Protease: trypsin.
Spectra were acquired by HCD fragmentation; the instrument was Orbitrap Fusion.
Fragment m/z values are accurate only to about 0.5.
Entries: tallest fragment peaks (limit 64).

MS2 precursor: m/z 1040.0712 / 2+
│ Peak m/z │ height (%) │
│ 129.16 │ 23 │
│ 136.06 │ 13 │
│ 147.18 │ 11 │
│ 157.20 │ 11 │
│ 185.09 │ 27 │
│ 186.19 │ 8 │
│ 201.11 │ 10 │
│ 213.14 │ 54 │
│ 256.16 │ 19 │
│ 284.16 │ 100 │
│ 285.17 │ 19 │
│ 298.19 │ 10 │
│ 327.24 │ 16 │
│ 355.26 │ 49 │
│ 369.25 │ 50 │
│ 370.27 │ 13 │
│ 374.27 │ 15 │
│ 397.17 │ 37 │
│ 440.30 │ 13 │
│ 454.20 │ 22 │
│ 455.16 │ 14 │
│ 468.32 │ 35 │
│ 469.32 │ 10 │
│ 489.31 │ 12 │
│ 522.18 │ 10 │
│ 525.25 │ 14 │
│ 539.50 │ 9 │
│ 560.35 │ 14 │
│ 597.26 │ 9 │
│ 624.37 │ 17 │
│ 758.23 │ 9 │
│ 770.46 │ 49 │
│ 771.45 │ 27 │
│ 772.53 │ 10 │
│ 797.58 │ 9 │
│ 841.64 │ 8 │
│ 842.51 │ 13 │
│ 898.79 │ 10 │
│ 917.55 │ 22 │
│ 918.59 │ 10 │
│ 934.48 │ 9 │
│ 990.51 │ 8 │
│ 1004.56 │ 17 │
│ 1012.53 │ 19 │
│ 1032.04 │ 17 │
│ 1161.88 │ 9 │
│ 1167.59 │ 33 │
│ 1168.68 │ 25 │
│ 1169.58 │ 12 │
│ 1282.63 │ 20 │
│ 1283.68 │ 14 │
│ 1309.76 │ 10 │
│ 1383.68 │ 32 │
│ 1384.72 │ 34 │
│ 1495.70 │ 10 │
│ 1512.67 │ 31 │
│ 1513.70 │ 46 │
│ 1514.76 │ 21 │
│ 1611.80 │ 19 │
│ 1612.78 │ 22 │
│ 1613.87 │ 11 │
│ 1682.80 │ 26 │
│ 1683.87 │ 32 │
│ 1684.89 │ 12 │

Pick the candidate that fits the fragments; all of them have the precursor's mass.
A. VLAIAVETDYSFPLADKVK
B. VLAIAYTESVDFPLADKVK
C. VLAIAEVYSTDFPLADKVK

A, sequence VLAIAVETDYSFPLADKVK. Matches (b and y ions) = 23 for A, 17 for B and 19 for C.

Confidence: 99%
Labelled peaks:
147.18 → y1
374.27 → y3
489.31 → y4
560.35 → y5
770.46 → y7
917.55 → y8
1004.56 → y9
1167.59 → y10
1282.63 → y11
1383.68 → y12
1512.67 → y13
1611.80 → y14
1682.80 → y15
934.48 → y17²⁺
990.51 → y18²⁺
213.14 → b2
284.16 → b3
397.17 → b4
468.32 → b5
1309.76 → b12
129.16 → y1-H2O
1495.70 → y13-NH3
185.09 → a2
256.16 → a3
369.25 → a4
440.30 → a5
797.58 → b8 or y14-H2O²⁺
136.06 → imm. Y
469.32 → b5+i
771.45 → y7+i
918.59 → y8+i
1168.68 → y10+i
1283.68 → y11+i
1384.72 → y12+i
1612.78 → y14+i
1683.87 → y15+i